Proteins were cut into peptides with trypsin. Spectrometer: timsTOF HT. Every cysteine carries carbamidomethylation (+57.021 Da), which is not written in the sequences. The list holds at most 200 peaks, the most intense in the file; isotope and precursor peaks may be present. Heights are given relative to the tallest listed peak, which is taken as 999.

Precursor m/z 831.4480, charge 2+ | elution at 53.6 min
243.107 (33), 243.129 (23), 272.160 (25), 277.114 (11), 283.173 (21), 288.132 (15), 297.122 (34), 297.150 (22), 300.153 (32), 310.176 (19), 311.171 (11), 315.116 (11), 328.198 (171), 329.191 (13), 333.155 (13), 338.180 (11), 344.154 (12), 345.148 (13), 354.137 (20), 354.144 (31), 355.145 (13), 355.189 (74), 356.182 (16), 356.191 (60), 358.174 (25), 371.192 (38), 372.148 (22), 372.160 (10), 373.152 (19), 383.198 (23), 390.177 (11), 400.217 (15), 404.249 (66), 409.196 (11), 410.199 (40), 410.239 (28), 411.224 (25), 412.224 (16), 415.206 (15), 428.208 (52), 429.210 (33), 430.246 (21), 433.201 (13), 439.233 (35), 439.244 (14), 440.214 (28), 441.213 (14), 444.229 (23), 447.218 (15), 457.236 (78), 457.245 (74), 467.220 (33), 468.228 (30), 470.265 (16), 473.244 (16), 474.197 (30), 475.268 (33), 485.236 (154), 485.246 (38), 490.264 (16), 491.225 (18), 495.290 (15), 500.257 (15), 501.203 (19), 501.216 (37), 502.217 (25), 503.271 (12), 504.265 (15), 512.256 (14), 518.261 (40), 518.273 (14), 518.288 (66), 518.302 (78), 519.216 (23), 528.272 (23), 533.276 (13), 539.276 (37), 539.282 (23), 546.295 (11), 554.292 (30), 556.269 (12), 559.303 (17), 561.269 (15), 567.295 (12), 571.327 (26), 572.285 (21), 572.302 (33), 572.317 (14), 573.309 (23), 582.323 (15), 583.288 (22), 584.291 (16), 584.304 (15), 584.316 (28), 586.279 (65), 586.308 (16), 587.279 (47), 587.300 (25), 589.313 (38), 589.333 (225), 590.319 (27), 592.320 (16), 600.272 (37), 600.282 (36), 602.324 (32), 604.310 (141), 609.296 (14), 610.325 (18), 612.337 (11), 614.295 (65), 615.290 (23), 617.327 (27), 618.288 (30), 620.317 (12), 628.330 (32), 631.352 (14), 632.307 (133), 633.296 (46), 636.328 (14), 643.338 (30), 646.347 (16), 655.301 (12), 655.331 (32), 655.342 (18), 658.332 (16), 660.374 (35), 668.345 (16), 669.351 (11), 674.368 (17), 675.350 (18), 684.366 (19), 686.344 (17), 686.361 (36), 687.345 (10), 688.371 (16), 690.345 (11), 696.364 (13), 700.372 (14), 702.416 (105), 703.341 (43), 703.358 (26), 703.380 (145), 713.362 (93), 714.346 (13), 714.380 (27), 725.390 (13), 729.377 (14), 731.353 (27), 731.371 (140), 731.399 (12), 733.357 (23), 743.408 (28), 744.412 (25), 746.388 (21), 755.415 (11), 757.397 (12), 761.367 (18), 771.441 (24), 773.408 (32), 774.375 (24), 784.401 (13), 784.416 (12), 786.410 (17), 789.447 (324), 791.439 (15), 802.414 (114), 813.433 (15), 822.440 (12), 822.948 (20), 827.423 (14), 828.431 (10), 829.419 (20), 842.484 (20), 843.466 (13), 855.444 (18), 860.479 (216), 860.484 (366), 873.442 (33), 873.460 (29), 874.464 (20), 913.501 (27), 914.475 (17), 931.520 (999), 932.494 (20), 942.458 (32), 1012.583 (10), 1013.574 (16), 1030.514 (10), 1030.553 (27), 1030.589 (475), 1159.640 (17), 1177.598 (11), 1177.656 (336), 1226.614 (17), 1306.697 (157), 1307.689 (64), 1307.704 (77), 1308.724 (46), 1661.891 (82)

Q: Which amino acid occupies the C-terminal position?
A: Lysine, i.e. K.

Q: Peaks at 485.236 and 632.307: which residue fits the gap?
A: The difference is 147.071, which corresponds to phenylalanine (F), residue mass 147.068.

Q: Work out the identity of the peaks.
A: y4 = 404.249; y5 +N = 518.288; y6 +A = 589.333; y7 +I = 702.416; y8 +S = 789.447; y9 +A = 860.484; y10 +A = 931.520; y11 +V = 1030.589; y12 +F = 1177.656; y13 +Q[Deamidated] = 1306.697; b4 = 243.107; b6 +LQ[Deamidated] = 485.236; b7 +F = 632.307; b8 +V = 731.371; b9 +A = 802.414; b10 +A = 873.442; y6-H2O = 571.327; y6-NH3 = 572.302; y8-H2O = 771.441; y9-H2O = 842.484; y9-NH3 = 843.466; y10-H2O = 913.501; y11-H2O = 1012.583; y11-NH3 = 1013.574; y12-H2O = 1159.640; b5-H2O = 338.180; b6-H2O = 467.220; b7-H2O = 614.295; b8-H2O = 713.362; b8-NH3 = 714.346; b9-H2O = 784.401; b10-H2O = 855.444; b11-H2O = 942.458; a7 = 604.310; a8 = 703.380; p-H2O++ = 822.440; p = 1661.891; internal ASI = 272.160; internal GLQ[Deamidated] = 300.153; internal AGLQ[Deamidated] = 371.192; y6-NH3 M+1 = 573.309; p-H2O++ M+1 = 822.948; y13 M+1 = 1307.689; y13 M+1 = 1307.704

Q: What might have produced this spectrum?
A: GGAGLQ[Deamidated]FVAASIANSGLK
Confidence: 0.99
Not ruled out: nothing close

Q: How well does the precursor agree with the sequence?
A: By calculation the m/z is 831.4465, which means an error of +1.8 ppm.